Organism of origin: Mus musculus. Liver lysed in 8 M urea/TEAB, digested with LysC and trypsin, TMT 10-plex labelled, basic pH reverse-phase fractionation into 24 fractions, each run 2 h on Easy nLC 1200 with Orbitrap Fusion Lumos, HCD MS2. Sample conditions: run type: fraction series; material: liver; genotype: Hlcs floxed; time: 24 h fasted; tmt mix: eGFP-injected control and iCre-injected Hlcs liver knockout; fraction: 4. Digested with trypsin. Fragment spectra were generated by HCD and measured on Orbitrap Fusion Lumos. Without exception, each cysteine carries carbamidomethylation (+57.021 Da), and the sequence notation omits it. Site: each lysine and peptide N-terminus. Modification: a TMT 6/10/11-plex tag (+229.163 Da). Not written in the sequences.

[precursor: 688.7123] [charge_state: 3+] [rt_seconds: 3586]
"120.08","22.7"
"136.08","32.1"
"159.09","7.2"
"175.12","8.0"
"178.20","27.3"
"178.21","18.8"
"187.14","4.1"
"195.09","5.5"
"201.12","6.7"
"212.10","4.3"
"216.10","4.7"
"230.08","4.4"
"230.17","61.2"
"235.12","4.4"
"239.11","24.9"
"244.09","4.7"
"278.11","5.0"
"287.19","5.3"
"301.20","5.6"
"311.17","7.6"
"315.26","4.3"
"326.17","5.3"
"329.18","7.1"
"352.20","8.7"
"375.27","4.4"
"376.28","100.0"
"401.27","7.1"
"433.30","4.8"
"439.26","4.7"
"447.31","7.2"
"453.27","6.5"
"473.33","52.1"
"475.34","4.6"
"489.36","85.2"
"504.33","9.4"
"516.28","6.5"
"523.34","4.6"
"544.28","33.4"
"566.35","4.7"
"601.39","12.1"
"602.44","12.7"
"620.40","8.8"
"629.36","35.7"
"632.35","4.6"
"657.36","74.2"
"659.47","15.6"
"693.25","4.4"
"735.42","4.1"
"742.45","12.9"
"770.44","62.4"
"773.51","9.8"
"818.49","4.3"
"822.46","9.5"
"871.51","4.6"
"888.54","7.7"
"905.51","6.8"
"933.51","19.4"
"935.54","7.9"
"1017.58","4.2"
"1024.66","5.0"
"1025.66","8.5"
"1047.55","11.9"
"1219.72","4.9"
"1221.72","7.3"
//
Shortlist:
#1 GPCIIYNEDNGIIK	high, 99%
Modified residues: only the fixed ones
Molecular formula: C86[13C]8H152N20[15N]2O27S
Calculated monoisotopic mass: 2063.1127 Da
Precursor mass error: +1.1 ppm
Share of listed intensity explained: 63%
Species: Mus musculus
Precursor neutral mass: 2063.115 Da
Residues the ladder does not order: P2-C3
Fragment matches: y1 (376.28), y2 (489.36), y3 (602.44), y4 (659.47), y5 (773.51), y6 (888.54), y7 (1017.58), b1 (287.19), b3 (544.28), b4 (657.36), b5 (770.44), b6 (933.51), b7 (1047.55), y6-NH3 (871.51), a3 (516.28), a4 (629.36), a5 (742.45), a6 (905.51), int. NE-CO (216.10), int. DN (230.08), int. NE (244.09), int. YN (278.11), Y immonium (136.08), cleaved tag (230.17)